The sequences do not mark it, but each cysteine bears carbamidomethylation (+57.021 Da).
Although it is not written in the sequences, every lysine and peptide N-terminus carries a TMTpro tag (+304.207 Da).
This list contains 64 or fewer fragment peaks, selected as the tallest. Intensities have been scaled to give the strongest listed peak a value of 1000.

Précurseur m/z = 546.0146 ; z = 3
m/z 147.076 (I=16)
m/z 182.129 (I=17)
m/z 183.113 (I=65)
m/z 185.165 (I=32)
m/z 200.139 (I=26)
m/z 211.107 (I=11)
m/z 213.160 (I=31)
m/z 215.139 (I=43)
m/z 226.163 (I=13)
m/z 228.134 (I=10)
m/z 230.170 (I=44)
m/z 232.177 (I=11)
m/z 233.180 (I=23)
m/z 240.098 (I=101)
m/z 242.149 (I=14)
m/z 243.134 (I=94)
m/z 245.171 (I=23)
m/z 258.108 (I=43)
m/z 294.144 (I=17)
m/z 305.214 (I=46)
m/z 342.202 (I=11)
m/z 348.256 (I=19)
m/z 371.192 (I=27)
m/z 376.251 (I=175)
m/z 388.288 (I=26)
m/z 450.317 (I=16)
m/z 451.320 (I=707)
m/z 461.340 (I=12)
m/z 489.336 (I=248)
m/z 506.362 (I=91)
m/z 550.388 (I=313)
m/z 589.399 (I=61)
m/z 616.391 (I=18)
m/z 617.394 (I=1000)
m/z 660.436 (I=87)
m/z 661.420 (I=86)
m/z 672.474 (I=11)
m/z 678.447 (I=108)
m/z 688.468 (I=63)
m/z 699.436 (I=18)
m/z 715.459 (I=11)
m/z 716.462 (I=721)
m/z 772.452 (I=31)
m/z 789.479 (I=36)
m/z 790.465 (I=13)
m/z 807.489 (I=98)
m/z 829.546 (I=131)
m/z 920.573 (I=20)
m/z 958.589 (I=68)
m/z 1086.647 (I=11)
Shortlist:
#1 ALQVLEQVK, probability 0.99
Mods: only the fixed ones
Formula: C62[13C]14H132N14[15N]4O20
Calculated mass: 1635.0216 Da
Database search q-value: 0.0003
Protein: T-complex protein 1 subunit zeta (CCT6A, A0A9F2QXF1)
Location: 129-137
Taxon: Python bivittatus
Measured neutral mass: 1635.022 Da
Peak annotations: b3 617.394, b4 716.462, y1 451.320, y2 550.388, b2 489.336, b1 376.251, b5 829.546, y3 678.447, EQ-H2O internal 240.098, y4 807.489, LE internal 243.134, y3-H2O 660.436, y3-NH3 661.420, b6 958.589, a4 688.468, a3 589.399, cleaved tag 305.214, LE-CO internal 215.139, EQ internal 258.108, y4-H2O 789.479, VL-CO internal 185.165, VL internal 213.160, LEQ internal 371.192, QV-CO internal 200.139, y5 920.573, a1 348.256, b4-NH3 699.436, LQ internal 242.149, y4-NH3 790.465, y1^2 226.163, a2 461.340, VLE internal 342.202, b7 1086.647, QV internal 228.134

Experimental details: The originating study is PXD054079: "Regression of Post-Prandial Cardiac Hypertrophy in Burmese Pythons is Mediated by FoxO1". The analysed material came from Python bivittatus. enzyme=trypsin. Instrument for these spectra: Q Exactive HF-X. Note that fragments of known charge are reported as if singly charged.